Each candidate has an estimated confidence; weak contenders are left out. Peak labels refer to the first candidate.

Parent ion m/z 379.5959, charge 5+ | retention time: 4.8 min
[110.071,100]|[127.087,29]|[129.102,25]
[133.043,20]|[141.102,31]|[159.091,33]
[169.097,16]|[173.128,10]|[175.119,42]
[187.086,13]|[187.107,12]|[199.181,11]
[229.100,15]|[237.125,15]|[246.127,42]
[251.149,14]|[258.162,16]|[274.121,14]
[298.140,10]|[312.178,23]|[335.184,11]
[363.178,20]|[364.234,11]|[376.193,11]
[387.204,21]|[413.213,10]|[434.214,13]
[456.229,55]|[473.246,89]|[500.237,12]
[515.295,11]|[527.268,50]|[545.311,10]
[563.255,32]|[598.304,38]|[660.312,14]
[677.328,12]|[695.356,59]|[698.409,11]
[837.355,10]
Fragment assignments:
| m/z | ion |
|---|---|
| 110.071 | imm H |
| 133.043 | a1 |
| 141.102 | internal PA-28 |
| 169.097 | internal PA |
| 175.119 | y1 |
| 246.127 | a2 |
| 251.149 | internal LH |
| 274.121 | b2 |
| 298.140 | internal AEP |
| 312.178 | y2 |
| 363.178 | internal HPAG |
| 364.234 | internal LLH |
| 376.193 | parent-17(5+) |
| 387.204 | b3 |
| 434.214 | internal PAGHA |
| 456.229 | y4 |
| 527.268 | y5 |
| 563.255 | internal PAGHAE |
| 598.304 | y6 |
| 695.356 | y7 |
Peptide: C(+57.02)LLLHPAGHAEPAAGSHR
Estimated confidence: 90%
Lower-ranked matches: none
Molecular formula: C81H128N28O23S; Error: +0.2 ppm; Cleavages seen: 8 of 17; Neutral mass: 1892.943 Da; Order taken from the database: C1-L2, L4-E11, G15-S16

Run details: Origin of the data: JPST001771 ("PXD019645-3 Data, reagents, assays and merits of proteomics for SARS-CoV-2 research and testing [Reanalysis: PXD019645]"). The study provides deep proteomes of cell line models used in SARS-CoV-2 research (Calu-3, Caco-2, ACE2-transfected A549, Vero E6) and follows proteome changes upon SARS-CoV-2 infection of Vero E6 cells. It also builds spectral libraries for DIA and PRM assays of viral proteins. Protease: trypsin. The spectra were recorded on Orbitrap Fusion Lumos.